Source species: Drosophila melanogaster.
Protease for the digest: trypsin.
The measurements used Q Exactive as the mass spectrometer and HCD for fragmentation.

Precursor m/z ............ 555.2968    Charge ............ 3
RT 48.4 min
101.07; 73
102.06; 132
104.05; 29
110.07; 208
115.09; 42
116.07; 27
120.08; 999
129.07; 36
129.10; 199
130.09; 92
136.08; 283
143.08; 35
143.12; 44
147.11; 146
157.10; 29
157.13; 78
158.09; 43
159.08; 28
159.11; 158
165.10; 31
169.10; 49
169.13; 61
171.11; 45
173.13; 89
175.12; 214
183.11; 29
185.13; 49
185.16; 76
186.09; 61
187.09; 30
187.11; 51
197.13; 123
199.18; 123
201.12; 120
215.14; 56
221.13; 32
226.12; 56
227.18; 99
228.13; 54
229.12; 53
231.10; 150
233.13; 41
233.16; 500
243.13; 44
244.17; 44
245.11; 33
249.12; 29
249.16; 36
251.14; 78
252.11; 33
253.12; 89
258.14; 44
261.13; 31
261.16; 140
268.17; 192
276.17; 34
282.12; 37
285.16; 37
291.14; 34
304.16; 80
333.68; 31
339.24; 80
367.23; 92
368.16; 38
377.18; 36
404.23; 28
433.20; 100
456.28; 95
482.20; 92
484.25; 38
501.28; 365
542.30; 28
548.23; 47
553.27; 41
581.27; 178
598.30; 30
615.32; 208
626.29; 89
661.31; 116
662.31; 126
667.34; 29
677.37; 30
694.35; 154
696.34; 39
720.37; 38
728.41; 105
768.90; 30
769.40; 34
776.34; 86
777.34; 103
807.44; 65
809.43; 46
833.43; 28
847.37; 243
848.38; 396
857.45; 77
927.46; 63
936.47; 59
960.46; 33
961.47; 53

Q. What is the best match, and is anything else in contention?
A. TEHNVLIEINPQTR
ID confidence: confident

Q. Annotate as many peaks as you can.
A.
101.07	imm Q
102.06	imm E
110.07	imm H
158.09	y1-NH3
175.12	y1
231.10	b2
251.14	y4++
276.17	y2
291.14	b5++
368.16	b3
404.23	y3
482.20	b4
484.25	y4-NH3
501.28	y4
553.27	a5
581.27	b5
598.30	y5-NH3
615.32	y5
694.35	b6
728.41	y6
807.44	b7
857.45	y7
936.47	b8

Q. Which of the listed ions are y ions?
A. y1, y2, y3, y4, y5, y6 and y7.